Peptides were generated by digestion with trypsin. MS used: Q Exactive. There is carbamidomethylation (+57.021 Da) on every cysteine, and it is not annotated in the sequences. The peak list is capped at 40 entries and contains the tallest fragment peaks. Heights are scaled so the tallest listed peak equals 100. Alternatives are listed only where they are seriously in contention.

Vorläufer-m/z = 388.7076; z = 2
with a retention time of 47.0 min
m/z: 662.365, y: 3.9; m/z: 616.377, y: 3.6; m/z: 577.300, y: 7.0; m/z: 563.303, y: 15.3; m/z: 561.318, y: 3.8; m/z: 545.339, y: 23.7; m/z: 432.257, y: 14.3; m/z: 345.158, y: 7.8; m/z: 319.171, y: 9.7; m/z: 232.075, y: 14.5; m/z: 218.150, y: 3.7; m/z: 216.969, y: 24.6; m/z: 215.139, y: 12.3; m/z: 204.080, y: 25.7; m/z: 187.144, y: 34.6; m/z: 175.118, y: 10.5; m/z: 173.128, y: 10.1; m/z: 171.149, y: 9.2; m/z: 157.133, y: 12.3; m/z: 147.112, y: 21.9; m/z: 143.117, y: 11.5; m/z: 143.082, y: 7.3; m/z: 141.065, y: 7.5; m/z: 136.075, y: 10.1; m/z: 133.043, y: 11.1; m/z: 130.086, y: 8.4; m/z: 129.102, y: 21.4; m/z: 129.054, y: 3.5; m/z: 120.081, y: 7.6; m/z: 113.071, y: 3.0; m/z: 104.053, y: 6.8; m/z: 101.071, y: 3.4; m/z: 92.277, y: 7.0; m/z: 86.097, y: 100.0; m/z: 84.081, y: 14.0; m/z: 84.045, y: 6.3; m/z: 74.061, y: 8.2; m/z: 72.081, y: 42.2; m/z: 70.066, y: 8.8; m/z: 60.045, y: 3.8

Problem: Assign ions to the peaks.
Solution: 175.118 is y1 +R; 319.171 is y3 +SG; 432.257 is y4 +I; 545.339 is y5 +L; 616.377 is y6 +A; 232.075 is b2 +CA; 345.158 is b3 +L; 133.043 is a1; 204.080 is a2; 60.045 is Imm-S; 86.097 is Imm-L/I

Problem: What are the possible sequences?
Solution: CALISGR, confident

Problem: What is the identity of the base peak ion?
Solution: m/z 86.097 is assigned as Imm-L/I, that is, the immonium ion of leucine or isoleucine.